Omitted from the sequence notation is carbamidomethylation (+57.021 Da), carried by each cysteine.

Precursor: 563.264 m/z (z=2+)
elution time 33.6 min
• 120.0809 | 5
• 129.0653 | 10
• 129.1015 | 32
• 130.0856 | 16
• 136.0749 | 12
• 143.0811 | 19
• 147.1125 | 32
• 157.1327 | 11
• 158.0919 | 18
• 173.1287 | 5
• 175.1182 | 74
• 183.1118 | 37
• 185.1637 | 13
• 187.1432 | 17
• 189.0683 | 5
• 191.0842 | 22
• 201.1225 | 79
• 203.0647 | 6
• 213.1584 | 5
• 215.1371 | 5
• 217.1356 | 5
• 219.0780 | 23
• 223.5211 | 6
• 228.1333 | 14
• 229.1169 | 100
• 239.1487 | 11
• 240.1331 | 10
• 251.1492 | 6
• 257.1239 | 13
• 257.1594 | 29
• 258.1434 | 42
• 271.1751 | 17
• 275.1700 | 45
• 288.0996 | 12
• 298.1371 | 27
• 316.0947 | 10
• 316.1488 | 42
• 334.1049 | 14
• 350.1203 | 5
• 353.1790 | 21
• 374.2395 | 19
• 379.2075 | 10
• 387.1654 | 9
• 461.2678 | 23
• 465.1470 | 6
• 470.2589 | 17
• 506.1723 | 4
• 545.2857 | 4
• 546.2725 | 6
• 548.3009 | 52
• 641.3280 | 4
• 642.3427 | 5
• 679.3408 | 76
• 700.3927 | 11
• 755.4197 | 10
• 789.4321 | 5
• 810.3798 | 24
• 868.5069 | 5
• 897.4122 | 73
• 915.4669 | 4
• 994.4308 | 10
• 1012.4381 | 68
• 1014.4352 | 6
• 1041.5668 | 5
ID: IDSMMSSVQK
Confidence: firm, 99%
Calculated mass: 1124.5206 Da
Bonds covered: 9 of 9
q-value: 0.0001
Observed mass: 1124.513 Da
Residues whose order the peaks leave open: none
Marked peaks:
y1 147.1125
y2 275.1700
y3 374.2395
y4 461.2678
y5 548.3009
y6 679.3408
y7 810.3798
y8 897.4122
y9 1012.4381
b2 229.1169
b3 316.1488
y1-H2O 129.1015
y1-NH3 130.0856
y2-H2O 257.1594
y2-NH3 258.1434
y9-H2O 994.4308
b3-H2O 298.1371
a2 201.1225
SM-CO internal 191.0842
DS internal 203.0647
SM internal 219.0780
VQ internal 228.1333
DSM-H2O internal 316.0947
DSM internal 334.1049
SMM internal 350.1203
DSMM internal 465.1470

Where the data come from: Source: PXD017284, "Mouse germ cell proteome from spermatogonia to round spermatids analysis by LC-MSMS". Taxonomy: Mus musculus. Experimental condition: material: male germ cells; fraction: fraction 2. Protein cleavage by trypsin. MS instrument: Q Exactive HF | fragmentation: HCD.